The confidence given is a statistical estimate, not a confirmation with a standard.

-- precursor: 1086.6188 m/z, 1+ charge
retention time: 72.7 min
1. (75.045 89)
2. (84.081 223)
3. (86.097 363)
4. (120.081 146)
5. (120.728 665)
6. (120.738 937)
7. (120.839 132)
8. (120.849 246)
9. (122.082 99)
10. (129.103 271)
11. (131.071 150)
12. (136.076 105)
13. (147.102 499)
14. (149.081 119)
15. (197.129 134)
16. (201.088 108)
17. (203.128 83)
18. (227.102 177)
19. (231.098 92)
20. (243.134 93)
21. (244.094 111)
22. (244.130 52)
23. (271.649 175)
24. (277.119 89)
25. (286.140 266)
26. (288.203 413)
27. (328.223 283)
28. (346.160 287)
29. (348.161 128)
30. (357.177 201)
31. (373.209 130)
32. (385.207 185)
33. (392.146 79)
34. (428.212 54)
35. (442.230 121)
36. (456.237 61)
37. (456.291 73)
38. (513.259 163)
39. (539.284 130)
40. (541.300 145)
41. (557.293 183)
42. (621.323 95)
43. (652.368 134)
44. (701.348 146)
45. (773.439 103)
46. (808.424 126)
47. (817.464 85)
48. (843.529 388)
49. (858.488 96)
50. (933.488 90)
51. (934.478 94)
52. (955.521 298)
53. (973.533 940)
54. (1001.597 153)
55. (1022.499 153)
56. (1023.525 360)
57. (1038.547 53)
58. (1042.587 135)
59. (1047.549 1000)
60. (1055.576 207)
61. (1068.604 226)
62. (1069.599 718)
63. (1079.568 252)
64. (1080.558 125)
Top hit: NEIVTLERL 45% / NEIVTIERL 45% / ENILSLERL 10%
Assigned peaks under the best match: 288.203 = y2 | 843.529 = y7 | 244.094 = b2 | 357.177 = b3 | 557.293 = b5 | 955.521 = b8 | 539.284 = b5-H2O | 652.368 = b6-H2O | 1068.604 = precursor-H2O | 86.097 = imm L/I

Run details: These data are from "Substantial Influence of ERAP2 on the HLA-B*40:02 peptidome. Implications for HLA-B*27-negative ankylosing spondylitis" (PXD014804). The specimen is from Homo sapiens. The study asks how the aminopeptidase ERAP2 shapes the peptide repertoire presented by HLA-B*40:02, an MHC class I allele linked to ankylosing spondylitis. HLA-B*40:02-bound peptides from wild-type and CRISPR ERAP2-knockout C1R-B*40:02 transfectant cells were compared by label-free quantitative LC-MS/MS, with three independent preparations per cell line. Which protease was used? None; the peptides were measured undigested. Fragmentation was carried out by HCD, with Q Exactive as the instrument.